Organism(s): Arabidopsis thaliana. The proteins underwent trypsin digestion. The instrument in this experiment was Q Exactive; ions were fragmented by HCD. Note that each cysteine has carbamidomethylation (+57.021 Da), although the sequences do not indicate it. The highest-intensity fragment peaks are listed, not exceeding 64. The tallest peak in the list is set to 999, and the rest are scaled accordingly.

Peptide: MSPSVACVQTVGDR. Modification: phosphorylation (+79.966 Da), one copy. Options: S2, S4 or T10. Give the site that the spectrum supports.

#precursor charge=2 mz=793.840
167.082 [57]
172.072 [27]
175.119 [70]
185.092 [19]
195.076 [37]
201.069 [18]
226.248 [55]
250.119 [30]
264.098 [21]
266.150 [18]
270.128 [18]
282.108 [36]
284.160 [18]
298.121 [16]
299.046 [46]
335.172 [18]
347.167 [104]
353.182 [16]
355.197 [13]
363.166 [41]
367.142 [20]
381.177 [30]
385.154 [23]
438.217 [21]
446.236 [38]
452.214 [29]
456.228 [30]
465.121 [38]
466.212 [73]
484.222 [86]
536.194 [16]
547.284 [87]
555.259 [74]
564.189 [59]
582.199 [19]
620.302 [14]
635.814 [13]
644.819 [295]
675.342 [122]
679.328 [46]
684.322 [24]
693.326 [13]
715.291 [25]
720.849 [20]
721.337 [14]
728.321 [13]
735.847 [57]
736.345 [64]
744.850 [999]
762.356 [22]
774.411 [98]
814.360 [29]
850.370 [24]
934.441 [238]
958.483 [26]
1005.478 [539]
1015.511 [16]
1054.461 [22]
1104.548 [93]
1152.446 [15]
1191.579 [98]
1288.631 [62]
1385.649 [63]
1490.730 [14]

The site is S2, that is, MS[+79.9663]PSVACVQTVGDR. Fits S2, not S4: y12^2 at 644.819, y11 at 1191.579 and y12 at 1288.631. ion(s): y12^2 at 644.819, y8 at 934.441 and y9 at 1005.478 | fits: S2 | does not fit: T10.

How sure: near certain
Peak annotations: y1 = 175.119, y3 = 347.167, y4 = 446.236, y5 = 547.284, y6 = 675.342, y7 = 774.411, y8 = 934.441, y9 = 1005.478, y10 = 1104.548, y11 = 1191.579, y12 = 1288.631, y12^2 = 644.819, y13^2 = 728.321, b2 = 299.046, b5 = 582.199, y12-H2O^2 = 635.814, y13-H3PO4^2 = 679.328, b2-H3PO4 = 201.069, b3-H3PO4 = 298.121, b4-H3PO4 = 385.154, b4-H2O = 465.121, b5-H3PO4 = 484.222, b5-H2O = 564.189, b6-H3PO4 = 555.259, b7-H3PO4 = 715.291, b8-H3PO4 = 814.360, precursor-H3PO4^2 = 744.850, internal PS-H2O = 167.082, internal PS = 185.092, internal PSV-H2O = 266.150, internal PSV = 284.160, internal PSVA = 355.197